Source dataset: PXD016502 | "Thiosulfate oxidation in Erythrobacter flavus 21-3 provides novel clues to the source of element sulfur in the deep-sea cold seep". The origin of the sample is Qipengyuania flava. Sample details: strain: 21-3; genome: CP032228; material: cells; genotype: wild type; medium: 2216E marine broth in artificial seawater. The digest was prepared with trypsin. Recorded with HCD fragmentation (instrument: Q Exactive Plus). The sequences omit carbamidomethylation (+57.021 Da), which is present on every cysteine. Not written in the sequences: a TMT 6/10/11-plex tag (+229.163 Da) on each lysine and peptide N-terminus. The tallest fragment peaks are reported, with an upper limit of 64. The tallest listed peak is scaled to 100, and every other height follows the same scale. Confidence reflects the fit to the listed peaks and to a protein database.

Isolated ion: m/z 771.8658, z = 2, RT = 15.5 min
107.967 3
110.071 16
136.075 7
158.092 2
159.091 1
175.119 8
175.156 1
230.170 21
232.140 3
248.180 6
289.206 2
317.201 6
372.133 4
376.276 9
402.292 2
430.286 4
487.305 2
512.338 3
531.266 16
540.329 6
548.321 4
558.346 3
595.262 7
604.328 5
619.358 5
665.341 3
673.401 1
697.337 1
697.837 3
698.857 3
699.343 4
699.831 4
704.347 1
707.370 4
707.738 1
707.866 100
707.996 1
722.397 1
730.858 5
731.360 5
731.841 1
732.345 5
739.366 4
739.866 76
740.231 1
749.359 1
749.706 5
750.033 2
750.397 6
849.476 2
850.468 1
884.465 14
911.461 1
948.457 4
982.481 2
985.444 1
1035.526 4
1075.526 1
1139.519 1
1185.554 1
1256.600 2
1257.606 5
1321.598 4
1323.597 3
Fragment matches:
y1: 175.119
y4: 595.262
b1: 317.201
b2: 430.286
b3: 487.305
b4: 558.346
b7: 948.457
y1-NH3: 158.092
y4-CH4SO: 531.266
b4-H2O: 540.329
b7-CH4SO: 884.465
a1: 289.206
a2: 402.292
p-CH4SO++: 739.866
imm W: 159.091
cleaved tag: 230.170
Proposed peptide: SLGAM(ox)QDWSM(ox)R
P(correct): 0.90
PTMs: oxidation on M5 and oxidation on M10
Elemental formula: C61[13C]4H104N17[15N]O21S2
Error: +0.1 ppm
Share of listed intensity explained: 40%
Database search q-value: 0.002
Protein's organism: Qipengyuania flava
Observed mass: 1541.717 Da
Residues the ladder does not order: M5-D7, W8-M10